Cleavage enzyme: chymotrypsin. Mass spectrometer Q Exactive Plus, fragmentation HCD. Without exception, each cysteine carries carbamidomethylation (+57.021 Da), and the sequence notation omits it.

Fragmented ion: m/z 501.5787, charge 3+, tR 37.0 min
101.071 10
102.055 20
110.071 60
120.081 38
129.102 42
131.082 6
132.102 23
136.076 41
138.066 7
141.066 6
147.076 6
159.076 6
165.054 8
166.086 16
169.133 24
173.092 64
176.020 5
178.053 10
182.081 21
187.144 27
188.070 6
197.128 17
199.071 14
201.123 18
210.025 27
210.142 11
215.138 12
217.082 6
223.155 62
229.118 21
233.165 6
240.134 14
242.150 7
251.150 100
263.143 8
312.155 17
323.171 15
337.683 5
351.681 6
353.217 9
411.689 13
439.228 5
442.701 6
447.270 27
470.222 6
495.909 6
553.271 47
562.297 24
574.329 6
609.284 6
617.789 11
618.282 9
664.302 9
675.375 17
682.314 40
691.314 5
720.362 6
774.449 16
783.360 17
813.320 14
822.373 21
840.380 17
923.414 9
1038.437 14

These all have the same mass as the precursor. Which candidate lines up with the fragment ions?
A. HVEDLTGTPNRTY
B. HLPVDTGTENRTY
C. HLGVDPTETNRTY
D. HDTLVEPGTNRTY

Result: B, HLPVDTGTENRTY.

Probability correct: 0.99
Annotated peaks: 182.08 y1, 439.23 y3, 553.27 y4, 682.31 y5, 783.36 y6, 840.38 y7, 251.15 b2, 447.27 b4, 562.30 b5, 720.36 b7, 664.30 y5-H2O, 822.37 y7-H2O, 411.69 y7-H2O++, 923.41 y8-H2O, 1038.44 y9-H2O, 617.79 y11-H2O++, 618.28 y11-NH3++, 323.17 b6-H2O++, 351.68 b7-H2O++, 223.16 a2, 131.08 internal-TG-CO, 141.07 internal-TG-H2O, 159.08 internal-TG, 169.13 internal-PV-CO, 197.13 internal-PV, 199.07 internal-DT-H2O, 217.08 internal-DT, 312.16 internal-PVD, 470.22 internal-PVDTG, 102.06 imm. E, 110.07 imm. H, 136.08 imm. Y